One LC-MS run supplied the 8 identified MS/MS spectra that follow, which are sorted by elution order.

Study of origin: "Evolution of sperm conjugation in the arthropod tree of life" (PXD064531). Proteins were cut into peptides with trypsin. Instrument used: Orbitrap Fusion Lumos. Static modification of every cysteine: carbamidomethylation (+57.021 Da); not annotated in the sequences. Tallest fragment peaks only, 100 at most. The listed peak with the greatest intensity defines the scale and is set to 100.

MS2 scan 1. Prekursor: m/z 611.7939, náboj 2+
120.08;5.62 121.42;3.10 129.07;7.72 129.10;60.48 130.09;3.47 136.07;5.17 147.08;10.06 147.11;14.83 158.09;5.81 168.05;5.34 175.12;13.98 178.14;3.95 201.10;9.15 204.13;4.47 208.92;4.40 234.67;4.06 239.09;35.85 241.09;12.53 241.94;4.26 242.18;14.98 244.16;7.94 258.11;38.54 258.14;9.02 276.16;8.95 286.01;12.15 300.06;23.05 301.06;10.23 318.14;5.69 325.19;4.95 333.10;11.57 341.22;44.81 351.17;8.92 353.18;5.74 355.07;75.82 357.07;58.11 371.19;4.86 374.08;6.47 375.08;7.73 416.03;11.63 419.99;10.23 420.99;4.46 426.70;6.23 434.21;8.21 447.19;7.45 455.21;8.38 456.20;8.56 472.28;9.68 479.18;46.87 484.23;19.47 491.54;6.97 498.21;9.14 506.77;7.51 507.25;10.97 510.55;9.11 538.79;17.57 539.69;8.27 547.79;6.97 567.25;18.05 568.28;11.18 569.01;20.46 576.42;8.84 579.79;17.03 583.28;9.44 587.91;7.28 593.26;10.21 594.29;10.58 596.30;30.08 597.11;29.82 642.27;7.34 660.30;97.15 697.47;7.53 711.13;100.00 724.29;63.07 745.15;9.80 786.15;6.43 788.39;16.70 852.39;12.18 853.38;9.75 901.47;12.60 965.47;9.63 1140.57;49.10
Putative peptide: EQLKPEM(ox)M(ox)GK
Confidence in the match: probable
Chemical formula: C50H87N13O18S2; Monoisotopic mass: 1221.5733 Da; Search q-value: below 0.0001
Peak assignments: 147.11 is y1+; 204.13 is y2+; 351.17 is y3+; 498.21 is y4+; 724.29 is y6+; 852.39 is y7+; 426.70 is y7++; 965.47 is y8+; 258.11 is b2+; 371.19 is b3+; 129.10 is y1-H2O+; 130.09 is y1-NH3+; 434.21 is y4-CH4SO+; 660.30 is y6-CH4SO+; 788.39 is y7-CH4SO+; 901.47 is y8-CH4SO+; 353.18 is b3-H2O+; 579.79 is precursor-CH4SO++

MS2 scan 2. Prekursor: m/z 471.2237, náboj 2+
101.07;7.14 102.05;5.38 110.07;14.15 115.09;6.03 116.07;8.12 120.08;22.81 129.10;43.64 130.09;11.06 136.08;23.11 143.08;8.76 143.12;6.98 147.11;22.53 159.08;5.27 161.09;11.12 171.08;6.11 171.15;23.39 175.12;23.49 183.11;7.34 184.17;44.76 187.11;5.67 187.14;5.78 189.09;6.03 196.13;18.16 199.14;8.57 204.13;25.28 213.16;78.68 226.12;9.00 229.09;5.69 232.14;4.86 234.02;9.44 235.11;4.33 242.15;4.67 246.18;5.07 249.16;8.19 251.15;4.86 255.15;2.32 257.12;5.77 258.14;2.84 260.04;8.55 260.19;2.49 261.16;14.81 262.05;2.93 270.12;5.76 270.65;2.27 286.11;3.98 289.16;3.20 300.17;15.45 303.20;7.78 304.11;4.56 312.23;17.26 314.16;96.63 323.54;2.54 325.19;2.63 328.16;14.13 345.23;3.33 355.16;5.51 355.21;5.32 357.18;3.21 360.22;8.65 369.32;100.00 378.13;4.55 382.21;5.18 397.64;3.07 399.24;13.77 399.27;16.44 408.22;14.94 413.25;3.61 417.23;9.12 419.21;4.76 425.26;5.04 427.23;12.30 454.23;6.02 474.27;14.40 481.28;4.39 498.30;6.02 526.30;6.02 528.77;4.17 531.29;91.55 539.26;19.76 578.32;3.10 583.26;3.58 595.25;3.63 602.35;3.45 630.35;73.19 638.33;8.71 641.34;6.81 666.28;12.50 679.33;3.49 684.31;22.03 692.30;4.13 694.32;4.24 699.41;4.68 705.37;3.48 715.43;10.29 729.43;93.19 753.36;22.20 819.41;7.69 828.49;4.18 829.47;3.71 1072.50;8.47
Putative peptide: STDVMFGGK
Confidence in the match: probable
Chemical formula: C40H64N10O14S; Monoisotopic mass: 940.4324 Da; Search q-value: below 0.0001
Peak assignments: 147.11 is y1+; 204.13 is y2+; 261.16 is y3+; 408.22 is y4+; 539.26 is y5+; 638.33 is y6+; 753.36 is y7+; 189.09 is b2+; 304.11 is b3+; 129.10 is y1-H2O+; 130.09 is y1-NH3+; 187.11 is y2-NH3+; 171.08 is b2-H2O+; 286.11 is b3-H2O+; 161.09 is a2+; 120.08 is imm(F)

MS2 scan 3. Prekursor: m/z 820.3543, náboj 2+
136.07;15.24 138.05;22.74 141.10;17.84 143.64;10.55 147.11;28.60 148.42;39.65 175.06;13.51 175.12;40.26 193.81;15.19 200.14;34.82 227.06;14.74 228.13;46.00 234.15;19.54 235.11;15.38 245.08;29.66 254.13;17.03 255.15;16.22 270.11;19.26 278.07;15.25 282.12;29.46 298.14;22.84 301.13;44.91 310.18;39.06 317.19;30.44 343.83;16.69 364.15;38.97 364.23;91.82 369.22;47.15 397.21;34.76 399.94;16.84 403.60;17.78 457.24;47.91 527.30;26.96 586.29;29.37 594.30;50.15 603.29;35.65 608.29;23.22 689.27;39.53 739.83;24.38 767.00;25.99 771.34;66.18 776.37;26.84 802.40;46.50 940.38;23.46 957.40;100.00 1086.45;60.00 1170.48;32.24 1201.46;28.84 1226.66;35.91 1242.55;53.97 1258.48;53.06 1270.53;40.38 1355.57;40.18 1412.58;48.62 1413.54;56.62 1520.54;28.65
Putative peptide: NIGPGDEGEYTCTAR
Confidence in the match: confident
Chemical formula: C66H102N20O27S; Monoisotopic mass: 1638.6944 Da; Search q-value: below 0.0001
Peak assignments: 175.12 is y1+; 608.29 is y5+; 771.34 is y6+; 957.40 is y8+; 1086.45 is y9+; 1201.46 is y10+; 1258.48 is y11+; 1355.57 is y12+; 1412.58 is y13+; 228.13 is b2+; 940.38 is y8-NH3+; 200.14 is a2+; 270.11 is internal PGD; 136.07 is imm(Y)

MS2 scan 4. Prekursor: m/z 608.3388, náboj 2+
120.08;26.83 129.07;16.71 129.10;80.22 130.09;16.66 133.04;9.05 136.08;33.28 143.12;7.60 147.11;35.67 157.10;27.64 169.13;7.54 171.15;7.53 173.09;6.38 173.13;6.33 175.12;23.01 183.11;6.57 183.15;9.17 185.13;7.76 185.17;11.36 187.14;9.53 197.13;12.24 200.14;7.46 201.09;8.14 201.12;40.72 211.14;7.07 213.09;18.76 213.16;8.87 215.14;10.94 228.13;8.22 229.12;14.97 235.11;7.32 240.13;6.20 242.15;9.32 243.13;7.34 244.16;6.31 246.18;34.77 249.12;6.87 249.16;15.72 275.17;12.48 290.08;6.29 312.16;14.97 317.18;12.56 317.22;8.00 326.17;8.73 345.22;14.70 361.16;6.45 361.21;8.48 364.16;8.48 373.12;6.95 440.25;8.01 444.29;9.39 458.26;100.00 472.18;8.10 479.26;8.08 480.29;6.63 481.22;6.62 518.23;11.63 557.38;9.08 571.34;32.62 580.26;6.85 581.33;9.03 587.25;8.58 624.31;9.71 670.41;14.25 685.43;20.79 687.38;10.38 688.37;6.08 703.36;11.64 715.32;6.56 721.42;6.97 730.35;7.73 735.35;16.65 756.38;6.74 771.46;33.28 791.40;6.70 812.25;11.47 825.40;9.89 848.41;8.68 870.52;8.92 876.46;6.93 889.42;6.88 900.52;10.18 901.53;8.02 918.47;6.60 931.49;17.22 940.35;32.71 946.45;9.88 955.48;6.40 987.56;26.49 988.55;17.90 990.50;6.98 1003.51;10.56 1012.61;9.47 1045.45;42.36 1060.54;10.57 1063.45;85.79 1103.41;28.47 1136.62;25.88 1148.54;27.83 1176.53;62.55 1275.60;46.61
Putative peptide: DLSSQQLVAVR
Confidence in the match: probable
Chemical formula: C51H90N16O18; Monoisotopic mass: 1214.6619 Da; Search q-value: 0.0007
Peak assignments: 175.12 is y1+; 345.22 is y3+; 444.29 is y4+; 557.38 is y5+; 685.43 is y6+; 900.52 is y8+; 987.56 is y9+; 229.12 is b2+; 201.12 is a2+
Probable second peptide in the scan: GVECTVLPDVK, charge 2, m/z 608.82; its peaks: 147.11 is y1+; 157.10 is b2+; 246.18 is y2+; 361.21 is y3+; 458.26 is y4+; 571.34 is y5+; 670.41 is y6+; 771.46 is y7+; 931.49 is y8+; 1060.54 is y9+

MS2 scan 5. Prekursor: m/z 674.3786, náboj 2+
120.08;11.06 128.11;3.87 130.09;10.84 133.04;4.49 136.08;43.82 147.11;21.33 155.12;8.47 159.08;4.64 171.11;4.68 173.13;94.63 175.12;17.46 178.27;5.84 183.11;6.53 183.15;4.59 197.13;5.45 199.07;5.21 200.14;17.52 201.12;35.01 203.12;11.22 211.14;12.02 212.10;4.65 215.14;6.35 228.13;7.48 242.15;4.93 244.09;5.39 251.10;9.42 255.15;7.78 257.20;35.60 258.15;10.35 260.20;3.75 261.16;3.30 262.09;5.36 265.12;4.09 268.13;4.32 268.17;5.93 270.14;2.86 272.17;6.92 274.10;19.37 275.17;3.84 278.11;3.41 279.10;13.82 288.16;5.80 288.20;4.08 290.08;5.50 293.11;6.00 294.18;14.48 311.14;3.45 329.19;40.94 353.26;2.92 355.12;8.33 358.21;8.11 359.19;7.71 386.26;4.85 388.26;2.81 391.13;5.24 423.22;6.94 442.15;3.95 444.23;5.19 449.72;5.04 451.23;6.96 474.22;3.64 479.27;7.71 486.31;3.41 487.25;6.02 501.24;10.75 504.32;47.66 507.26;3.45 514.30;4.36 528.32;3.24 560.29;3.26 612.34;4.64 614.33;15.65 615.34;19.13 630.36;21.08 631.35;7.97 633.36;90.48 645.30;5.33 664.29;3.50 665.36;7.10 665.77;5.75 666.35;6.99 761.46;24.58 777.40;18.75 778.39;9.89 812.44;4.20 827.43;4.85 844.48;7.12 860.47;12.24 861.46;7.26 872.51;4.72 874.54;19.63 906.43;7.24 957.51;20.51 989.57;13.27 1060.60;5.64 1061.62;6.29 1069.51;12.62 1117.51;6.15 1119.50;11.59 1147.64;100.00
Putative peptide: TVSADIKPLFEK
Confidence in the match: confident
Chemical formula: C62H102N14O19; Monoisotopic mass: 1346.7446 Da; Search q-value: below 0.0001
Peak assignments: 147.11 is y1+; 423.22 is y3+; 633.36 is y5+; 761.46 is y6+; 874.54 is y7+; 989.57 is y8+; 1060.60 is y9+; 1147.64 is y10+; 201.12 is b2+; 288.16 is b3+; 359.19 is b4+; 474.22 is b5+; 130.09 is y1-NH3+; 258.15 is y2-H2O+; 615.34 is y5-H2O+; 183.11 is b2-H2O+; 270.14 is b3-H2O+; 173.13 is a2+; 159.08 is internal SA; 183.15 is internal PL-CO; 211.14 is internal PL; 261.16 is internal LF; 274.10 is internal SAD; 358.21 is internal PLF; 486.31 is internal KPLF; 487.25 is internal PLFE; 120.08 is imm(F)

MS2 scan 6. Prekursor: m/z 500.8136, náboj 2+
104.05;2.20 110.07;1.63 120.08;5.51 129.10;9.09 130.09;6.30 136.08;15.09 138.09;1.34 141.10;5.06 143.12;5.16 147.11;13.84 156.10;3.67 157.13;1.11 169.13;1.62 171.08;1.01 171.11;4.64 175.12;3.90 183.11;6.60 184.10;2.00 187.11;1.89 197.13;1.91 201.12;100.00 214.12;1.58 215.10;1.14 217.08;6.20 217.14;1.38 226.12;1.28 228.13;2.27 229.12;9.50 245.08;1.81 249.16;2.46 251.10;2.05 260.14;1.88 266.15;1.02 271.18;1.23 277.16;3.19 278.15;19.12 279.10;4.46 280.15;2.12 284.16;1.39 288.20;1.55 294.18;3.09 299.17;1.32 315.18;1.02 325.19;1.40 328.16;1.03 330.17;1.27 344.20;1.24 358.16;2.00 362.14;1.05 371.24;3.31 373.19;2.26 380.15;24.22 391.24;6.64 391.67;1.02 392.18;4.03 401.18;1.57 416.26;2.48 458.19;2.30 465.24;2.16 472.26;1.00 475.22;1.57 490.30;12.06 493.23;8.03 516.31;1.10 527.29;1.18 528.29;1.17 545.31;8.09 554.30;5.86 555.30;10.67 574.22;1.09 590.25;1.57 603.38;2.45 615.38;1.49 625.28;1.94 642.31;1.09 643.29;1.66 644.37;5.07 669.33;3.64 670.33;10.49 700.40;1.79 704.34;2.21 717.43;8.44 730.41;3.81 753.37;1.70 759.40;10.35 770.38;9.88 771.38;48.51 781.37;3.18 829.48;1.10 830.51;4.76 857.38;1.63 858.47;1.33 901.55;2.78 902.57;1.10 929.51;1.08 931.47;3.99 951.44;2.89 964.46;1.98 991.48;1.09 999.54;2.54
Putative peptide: VAINLPVFK
Confidence in the match: probable
Chemical formula: C49H81N11O11; Monoisotopic mass: 999.6117 Da; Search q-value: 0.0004
Peak assignments: 147.11 is y1+; 294.18 is y2+; 490.30 is y4+; 603.38 is y5+; 717.43 is y6+; 830.51 is y7+; 901.55 is y8+; 171.11 is b2+; 129.10 is y1-H2O+; 130.09 is y1-NH3+; 277.16 is y2-NH3+; 700.40 is y6-NH3+; 143.12 is a2+; 120.08 is imm(F)
Probable second peptide in the scan: NVDELAVDVEQLR, charge 3, m/z 500.60; its peaks: 175.12 is y1+; 214.12 is b2+; 288.20 is y2+; 416.26 is y3+; 545.31 is y4+; 642.31 is b6+; 644.37 is y5+; 759.40 is y6+; 858.47 is y7+; 929.51 is y8+

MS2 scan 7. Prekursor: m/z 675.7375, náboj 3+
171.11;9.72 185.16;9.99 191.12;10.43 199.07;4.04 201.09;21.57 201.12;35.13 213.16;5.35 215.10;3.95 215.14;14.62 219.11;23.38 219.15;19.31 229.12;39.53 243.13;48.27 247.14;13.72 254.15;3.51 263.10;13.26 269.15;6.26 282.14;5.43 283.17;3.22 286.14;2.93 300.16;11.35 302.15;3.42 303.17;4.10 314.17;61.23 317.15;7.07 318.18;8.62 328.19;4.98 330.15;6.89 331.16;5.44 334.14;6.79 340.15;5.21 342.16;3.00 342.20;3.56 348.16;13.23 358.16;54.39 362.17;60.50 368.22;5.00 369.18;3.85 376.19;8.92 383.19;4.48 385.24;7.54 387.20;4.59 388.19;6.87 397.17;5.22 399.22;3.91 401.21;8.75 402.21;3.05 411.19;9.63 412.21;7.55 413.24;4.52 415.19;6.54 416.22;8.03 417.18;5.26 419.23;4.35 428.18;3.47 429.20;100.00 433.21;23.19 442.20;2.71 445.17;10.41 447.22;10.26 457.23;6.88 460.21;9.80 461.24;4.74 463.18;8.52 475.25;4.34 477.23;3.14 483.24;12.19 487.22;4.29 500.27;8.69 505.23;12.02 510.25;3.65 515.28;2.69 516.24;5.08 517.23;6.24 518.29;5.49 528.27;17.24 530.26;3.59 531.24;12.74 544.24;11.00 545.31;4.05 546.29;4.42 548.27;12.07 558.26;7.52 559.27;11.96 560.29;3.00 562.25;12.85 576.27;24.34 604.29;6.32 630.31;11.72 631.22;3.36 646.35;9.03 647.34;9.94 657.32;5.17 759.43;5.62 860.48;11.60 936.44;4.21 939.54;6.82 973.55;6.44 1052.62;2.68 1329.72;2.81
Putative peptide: LVEIIKDQILTIANTNVK
Confidence in the match: probable
Chemical formula: C91H161N23O28; Monoisotopic mass: 2024.1881 Da; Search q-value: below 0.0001
Peak assignments: 646.35 is y6+; 759.43 is y7+; 860.48 is y8+; 973.55 is y9+; 1329.72 is y12+; 213.16 is b2+; 342.20 is b3+; 939.54 is b8+; 1052.62 is b9+; 518.29 is b9-NH3++; 185.16 is a2+

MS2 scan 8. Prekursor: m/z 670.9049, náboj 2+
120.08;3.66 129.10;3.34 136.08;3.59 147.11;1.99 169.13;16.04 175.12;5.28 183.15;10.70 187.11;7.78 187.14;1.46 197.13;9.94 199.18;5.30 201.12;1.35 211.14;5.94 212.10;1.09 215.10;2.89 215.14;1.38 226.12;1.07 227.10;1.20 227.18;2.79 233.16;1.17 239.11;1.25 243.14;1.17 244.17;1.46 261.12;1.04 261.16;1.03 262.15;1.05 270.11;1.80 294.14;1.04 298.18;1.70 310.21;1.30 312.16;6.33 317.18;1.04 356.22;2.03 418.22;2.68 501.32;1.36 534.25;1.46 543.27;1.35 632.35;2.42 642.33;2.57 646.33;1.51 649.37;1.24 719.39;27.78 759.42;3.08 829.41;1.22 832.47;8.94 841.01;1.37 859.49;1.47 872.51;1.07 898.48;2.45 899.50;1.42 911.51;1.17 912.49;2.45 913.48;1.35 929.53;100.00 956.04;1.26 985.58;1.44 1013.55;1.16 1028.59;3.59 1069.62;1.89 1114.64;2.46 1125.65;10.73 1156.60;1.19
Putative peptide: IIEILVDGVIEK
Confidence in the match: probable
Chemical formula: C62H109N13O19; Monoisotopic mass: 1339.7963 Da; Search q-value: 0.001
Peak assignments: 147.11 is y1+; 759.42 is y7+; 872.51 is y8+; 985.58 is y9+; 1114.64 is y10+; 227.18 is b2+; 356.22 is b3+; 129.10 is y1-H2O+; 199.18 is a2+
Probable second peptide in the scan: DVPVPISMNVLR, charge 2, m/z 670.37; its peaks: 175.12 is y1+; 215.10 is b2+; 312.16 is b3+; 501.32 is y4+; 632.35 is y5+; 719.39 is y6+; 832.47 is y7+; 929.53 is y8+; 1028.59 is y9+; 1125.65 is y10+